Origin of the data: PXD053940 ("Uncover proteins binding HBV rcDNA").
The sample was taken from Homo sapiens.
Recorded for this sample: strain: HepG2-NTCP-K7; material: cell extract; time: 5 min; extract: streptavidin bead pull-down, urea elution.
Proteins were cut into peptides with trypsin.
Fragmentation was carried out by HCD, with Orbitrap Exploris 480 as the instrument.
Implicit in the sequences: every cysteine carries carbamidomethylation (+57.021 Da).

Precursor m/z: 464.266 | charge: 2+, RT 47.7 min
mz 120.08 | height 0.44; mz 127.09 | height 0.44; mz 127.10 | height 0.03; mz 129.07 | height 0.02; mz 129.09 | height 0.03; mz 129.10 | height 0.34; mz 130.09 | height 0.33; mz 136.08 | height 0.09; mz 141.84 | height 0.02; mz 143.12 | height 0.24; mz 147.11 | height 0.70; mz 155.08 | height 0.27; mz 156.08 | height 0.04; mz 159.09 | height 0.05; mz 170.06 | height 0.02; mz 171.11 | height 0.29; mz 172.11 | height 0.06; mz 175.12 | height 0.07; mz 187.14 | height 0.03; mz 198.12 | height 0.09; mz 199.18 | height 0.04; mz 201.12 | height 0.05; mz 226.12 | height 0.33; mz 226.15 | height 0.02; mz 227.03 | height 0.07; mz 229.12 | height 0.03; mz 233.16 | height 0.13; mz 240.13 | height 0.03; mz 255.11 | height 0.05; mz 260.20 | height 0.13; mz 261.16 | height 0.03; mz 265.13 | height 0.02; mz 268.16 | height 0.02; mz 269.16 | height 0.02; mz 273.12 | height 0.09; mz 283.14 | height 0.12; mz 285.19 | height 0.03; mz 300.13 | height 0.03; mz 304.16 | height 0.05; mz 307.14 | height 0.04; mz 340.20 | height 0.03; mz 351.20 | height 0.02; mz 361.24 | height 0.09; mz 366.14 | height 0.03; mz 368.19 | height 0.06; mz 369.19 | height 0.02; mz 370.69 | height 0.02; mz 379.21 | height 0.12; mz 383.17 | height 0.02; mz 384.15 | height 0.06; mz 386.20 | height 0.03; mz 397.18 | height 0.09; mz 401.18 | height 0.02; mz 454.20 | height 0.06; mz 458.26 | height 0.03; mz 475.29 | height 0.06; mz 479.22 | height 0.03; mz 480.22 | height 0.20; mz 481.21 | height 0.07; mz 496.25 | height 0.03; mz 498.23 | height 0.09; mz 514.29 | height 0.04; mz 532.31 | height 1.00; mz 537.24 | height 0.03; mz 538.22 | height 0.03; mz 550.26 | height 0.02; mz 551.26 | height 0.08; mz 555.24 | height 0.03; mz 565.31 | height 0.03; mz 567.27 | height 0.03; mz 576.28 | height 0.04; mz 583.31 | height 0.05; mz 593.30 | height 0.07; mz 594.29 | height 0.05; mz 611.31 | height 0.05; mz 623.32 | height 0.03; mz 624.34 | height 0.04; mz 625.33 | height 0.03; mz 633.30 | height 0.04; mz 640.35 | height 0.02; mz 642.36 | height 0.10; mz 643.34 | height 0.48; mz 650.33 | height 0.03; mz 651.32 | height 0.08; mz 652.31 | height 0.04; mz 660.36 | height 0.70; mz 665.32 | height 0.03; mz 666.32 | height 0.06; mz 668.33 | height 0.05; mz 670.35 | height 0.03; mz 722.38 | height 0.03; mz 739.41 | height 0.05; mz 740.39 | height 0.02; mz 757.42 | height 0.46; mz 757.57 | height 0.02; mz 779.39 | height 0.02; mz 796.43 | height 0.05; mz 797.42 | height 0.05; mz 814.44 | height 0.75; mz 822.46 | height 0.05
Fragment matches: 127.09 -> internal GP-28, 129.10 -> y1-18, 130.09 -> y1-17, 143.12 -> a2, 147.11 -> y1, 155.08 -> internal GP, 171.11 -> b2, 198.12 -> internal PQ-28, 226.12 -> internal PQ, 255.11 -> internal GNT-18, 260.20 -> y2, 268.16 -> b3, 273.12 -> internal GNT, 283.14 -> internal GPQ, 300.13 -> internal QGN, 361.24 -> y3, 379.21 -> y7^2+, 386.20 -> internal GNTI, 397.18 -> internal PQGN, 458.26 -> y4-17, 475.29 -> y4, 498.23 -> internal PQGNT, 514.29 -> y5-18, 532.31 -> y5, 550.26 -> b6-17, 611.31 -> internal PQGNTI, 642.36 -> y6-18, 643.34 -> y6-17, 650.33 -> b7-18, 660.36 -> y6, 668.33 -> b7, 739.41 -> y7-18, 740.39 -> y7-17, 757.42 -> y7, 796.43 -> y8-18, 814.44 -> y8
Shortlist:
- LGPQGNTIK, probability 0.99
Cleavages seen: 8 of 8
Protein: KH domain-containing, RNA-binding, signal transduction-associated protein 1 (KHDRBS1, Q07666)
Residues: 177-185
Precursor neutral mass: 926.517 Da
Specificity: one end was not made by the enzyme
Stretches of unproven order: none